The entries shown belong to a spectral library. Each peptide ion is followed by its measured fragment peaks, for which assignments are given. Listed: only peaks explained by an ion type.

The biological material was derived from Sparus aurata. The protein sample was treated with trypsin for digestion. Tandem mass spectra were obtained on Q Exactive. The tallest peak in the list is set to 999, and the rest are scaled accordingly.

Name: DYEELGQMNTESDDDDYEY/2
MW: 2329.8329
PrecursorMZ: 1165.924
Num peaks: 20
182.0798 187 y(1)
216.0957 59 internal-NT
231.0597 73 internal-DD
241.0798 61 internal-EE-18
251.1010 611 a(2)
259.0908 228 internal-EE
279.0953 301 b(2)
293.1110 999 y(2)-18
299.1698 81 internal-LGQ
311.1224 77 y(2)
346.0862 102 internal-DDD
408.1384 295 b(3)
519.1680 62 b(4)-18
523.1675 57 internal-DDYE
537.1783 400 b(4)
650.2645 185 b(5)
707.2845 105 b(6)
817.3301 60 b(7)-18
835.3381 111 b(7)
966.3820 181 b(8)
Match confidence: 99%

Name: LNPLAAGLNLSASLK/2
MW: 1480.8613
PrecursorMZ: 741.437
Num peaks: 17
129.1017 917 y(1)-18
130.0857 404 y(1)-17
147.1120 529 y(1)
200.1382 240 a(2)
211.1066 195 b(2)-17
228.1330 710 b(2)
260.1954 197 y(2)
282.1797 508 internal-PLA
325.1849 226 b(3)
505.2943 163 y(5)
627.8715 439 y(13)(2+)
732.4222 198 y(7)
902.5248 736 y(9)
973.5620 639 y(10)
1044.5990 999 y(11)
1157.6851 177 y(12)
1254.7323 234 y(13)
Match confidence: 99%

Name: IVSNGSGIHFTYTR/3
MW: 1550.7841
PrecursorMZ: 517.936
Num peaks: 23
110.0710 617 immonium H
120.0804 999 immonium F
127.0497 128 internal-GS-18
136.0750 169 immonium Y
145.0601 111 internal-GS
158.0916 86 y(1)-17
175.1180 358 y(1)
185.1639 879 a(2)
202.0809 125 internal-SN
213.1585 214 b(2)
251.1489 87 internal-IH
412.7037 263 y(6)(2+)
422.2043 187 y(3)-17
439.2271 84 y(3)
540.2750 213 y(4)
569.7832 143 y(10)(2+)
626.8027 96 y(11)(2+)
661.8110 116 y(12)-17(2+)
670.3193 326 y(12)(2+)
687.3420 468 y(5)
824.4001 473 y(6)
994.5062 115 y(8)
1138.5583 103 y(10)
Match confidence: 99%